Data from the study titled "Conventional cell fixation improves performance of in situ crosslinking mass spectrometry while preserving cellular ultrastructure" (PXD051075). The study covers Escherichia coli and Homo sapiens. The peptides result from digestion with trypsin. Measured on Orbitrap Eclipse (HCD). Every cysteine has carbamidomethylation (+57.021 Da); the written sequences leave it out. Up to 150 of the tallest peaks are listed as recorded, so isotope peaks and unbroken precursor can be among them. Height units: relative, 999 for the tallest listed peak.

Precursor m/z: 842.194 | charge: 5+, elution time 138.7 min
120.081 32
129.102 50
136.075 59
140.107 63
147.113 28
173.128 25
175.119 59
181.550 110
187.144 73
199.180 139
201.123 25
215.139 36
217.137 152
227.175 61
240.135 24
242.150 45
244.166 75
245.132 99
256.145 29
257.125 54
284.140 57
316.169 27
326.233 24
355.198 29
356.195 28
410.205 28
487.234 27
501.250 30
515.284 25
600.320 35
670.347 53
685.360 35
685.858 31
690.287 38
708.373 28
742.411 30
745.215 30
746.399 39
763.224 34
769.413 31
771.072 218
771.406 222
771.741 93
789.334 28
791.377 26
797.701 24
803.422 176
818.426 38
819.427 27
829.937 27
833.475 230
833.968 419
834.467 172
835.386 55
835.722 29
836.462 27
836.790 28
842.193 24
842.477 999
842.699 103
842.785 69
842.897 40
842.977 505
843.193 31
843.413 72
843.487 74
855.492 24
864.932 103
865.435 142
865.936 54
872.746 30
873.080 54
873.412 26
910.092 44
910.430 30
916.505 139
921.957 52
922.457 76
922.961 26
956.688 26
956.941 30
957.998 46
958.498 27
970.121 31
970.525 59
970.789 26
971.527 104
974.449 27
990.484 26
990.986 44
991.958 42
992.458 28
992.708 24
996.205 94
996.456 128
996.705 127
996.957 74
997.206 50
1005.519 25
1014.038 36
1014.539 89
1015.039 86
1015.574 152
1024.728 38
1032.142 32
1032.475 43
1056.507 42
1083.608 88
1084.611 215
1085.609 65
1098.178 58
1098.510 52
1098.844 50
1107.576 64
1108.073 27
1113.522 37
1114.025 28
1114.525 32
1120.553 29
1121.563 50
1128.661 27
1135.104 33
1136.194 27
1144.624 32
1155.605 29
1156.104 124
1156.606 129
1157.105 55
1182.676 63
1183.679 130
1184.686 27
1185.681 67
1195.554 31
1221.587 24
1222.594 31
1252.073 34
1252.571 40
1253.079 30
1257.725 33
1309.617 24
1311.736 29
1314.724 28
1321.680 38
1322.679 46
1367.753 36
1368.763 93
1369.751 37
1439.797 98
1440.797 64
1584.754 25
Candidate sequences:
* ILSACEKNPTDAYQLNYDMHNPFDICAASYRPIYR (high, 90%)
Modified residues: only the fixed ones; Formula: C185H276N50O57S3; Cleavages seen: 9 of 34
Ions assigned:
immonium F 120.08
immonium Y 136.08
y1 175.12
a2 199.18
b2 227.18
y11++ 685.36
y11++ iso1 685.86
precursor^5 842.19
y14++ 864.93
y14++ iso1 865.44
y14++ iso2 865.94
y21+++ 872.75
y21+++ iso1 873.08
y21+++ iso2 873.41
y15++ 921.96
y15++ iso1 922.46
y15++ iso2 922.96
y16++ 990.48
y16++ iso1 990.99
y18++ 1113.52
y18++ iso1 1114.03
y18++ iso2 1114.53
y20++ 1252.07
y20++ iso1 1252.57
y20++ iso2 1253.08
Further peaks fit a co-eluting peptide: MIAGQVLDINLAAEPK [z=2] - y1 147.11, y2 244.17, b2 245.13, b3 316.17, b5 501.25, y5 515.28, b6 600.32, y7 742.41, y8 855.49, y9 970.53, y10 1083.61, y11 1182.68, y13 1367.75